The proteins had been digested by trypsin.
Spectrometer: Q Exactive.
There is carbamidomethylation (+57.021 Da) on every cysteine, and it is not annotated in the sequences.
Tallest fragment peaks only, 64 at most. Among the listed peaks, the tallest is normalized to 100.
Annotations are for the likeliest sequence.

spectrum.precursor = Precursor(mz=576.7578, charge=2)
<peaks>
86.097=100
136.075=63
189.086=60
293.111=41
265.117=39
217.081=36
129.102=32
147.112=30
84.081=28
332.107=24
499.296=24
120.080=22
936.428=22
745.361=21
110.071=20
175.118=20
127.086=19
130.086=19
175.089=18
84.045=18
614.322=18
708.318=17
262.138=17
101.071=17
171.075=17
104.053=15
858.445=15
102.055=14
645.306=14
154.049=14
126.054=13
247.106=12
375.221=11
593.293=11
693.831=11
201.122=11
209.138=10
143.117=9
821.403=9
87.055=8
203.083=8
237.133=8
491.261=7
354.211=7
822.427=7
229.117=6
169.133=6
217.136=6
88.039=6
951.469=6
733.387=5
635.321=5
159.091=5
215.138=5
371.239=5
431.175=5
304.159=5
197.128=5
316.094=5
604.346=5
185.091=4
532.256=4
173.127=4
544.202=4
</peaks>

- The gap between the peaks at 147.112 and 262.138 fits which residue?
  Gap 115.026: aspartate (D), residue mass 115.027.

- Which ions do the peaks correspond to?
  147.11 y1 +K, 262.14 y2 +D, 375.22 y3 +I, 593.29 y5 +SM, 708.32 y6 +D, 821.40 y7 +L, 936.43 y8 +D, 217.08 b2 +SE, 332.11 b3 +D, 129.10 y1-H2O, 130.09 y1-NH3, 189.09 a2, 431.18 internal-DLDS, 84.05 E-H2O immonium, 84.08 K-NH3 immonium, 86.10 L/I immonium, 88.04 D immonium, 102.06 E immonium, 104.05 M immonium

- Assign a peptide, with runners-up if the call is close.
  SEDLDSMIDK - firm, 99%

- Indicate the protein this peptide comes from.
  Structural maintenance of chromosomes protein (SMC3, A0A671VZ42), residues 880 to 889.

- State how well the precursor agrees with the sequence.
  Calc. m/z 576.7581, error -0.5 ppm.